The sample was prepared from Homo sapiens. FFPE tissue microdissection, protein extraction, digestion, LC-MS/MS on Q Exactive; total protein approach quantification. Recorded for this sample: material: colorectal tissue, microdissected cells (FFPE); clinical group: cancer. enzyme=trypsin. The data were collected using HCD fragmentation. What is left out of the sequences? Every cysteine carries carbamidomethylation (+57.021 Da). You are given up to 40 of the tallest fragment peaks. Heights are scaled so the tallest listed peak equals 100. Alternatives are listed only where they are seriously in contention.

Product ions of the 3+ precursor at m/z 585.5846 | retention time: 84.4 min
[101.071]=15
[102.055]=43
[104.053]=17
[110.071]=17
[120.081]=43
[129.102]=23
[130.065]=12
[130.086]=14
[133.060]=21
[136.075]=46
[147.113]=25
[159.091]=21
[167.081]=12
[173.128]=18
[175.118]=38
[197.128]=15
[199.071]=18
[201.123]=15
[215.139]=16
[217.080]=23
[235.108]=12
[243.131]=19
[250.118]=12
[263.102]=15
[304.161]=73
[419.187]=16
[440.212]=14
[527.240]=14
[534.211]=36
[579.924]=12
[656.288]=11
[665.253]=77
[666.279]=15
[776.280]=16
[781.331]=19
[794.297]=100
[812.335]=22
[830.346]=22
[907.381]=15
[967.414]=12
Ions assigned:
101.071: a1
102.055: Imm-E
104.053: Imm-M
173.128: internal-LS-CO
175.118: y1
199.071: internal-SE-H2O
201.123: internal-LS
215.139: internal-LE-CO
217.080: internal-SE
243.131: internal-LE
304.161: y2
419.187: y3
440.212: b4-H2O
527.240: b5-H2O
534.211: y4
656.288: b6-H2O
665.253: y5
776.280: y6-H2O
794.297: y6
830.346: b8-H2O
907.381: y7
Best candidate: QLSESESSLEMDDER - very high
PTMs: none
Chemical formula: C68H111N19O33S
Explained intensity: 63%
Cleavages seen: 7 of 14
Taxon: Homo sapiens
Order taken from the database: Q1-S8